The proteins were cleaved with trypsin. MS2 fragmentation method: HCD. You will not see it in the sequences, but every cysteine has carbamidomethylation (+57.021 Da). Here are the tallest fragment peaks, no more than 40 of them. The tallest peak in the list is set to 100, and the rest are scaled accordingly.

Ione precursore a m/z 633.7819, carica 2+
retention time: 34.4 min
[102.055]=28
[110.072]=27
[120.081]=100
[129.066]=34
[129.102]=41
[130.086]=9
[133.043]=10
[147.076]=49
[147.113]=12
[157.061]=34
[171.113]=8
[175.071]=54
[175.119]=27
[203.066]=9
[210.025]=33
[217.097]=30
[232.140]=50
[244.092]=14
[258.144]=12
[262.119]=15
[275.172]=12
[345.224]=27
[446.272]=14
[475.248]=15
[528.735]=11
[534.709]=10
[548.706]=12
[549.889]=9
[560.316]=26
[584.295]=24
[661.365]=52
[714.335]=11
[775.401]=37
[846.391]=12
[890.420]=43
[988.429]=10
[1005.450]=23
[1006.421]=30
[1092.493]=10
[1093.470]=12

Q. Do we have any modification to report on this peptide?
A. Yes, as follows: deamidation on N5.

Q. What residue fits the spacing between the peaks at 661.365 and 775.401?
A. A gap of 114.036 fits asparagine (N), residue mass 114.043.

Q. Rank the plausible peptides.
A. SSSDN(deam)NTNTLGR (95%)

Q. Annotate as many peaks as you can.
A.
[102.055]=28 [?]
[110.072]=27 [?]
[120.081]=100 [?]
[129.066]=34 [?]
[129.102]=41 [?]
[130.086]=9 [?]
[133.043]=10 [?]
[147.076]=49 [a2]
[147.113]=12 [?]
[157.061]=34 [b2-18]
[171.113]=8 [internal-LG]
[175.071]=54 [b2]
[175.119]=27 [y1]
[203.066]=9 [internal-SD]
[210.025]=33 [?]
[217.097]=30 [?]
[232.140]=50 [y2]
[244.092]=14 [b3-18]
[258.144]=12 [?]
[262.119]=15 [?]
[275.172]=12 [?]
[345.224]=27 [y3]
[446.272]=14 [y4]
[475.248]=15 [?]
[528.735]=11 [?]
[534.709]=10 [?]
[548.706]=12 [?]
[549.889]=9 [?]
[560.316]=26 [y5]
[584.295]=24 [?]
[661.365]=52 [y6]
[714.335]=11 [?]
[775.401]=37 [y7]
[846.391]=12 [?]
[890.420]=43 [y8]
[988.429]=10 [y9-17]
[1005.450]=23 [y9]
[1006.421]=30 [?]
[1092.493]=10 [y10]
[1093.470]=12 [?]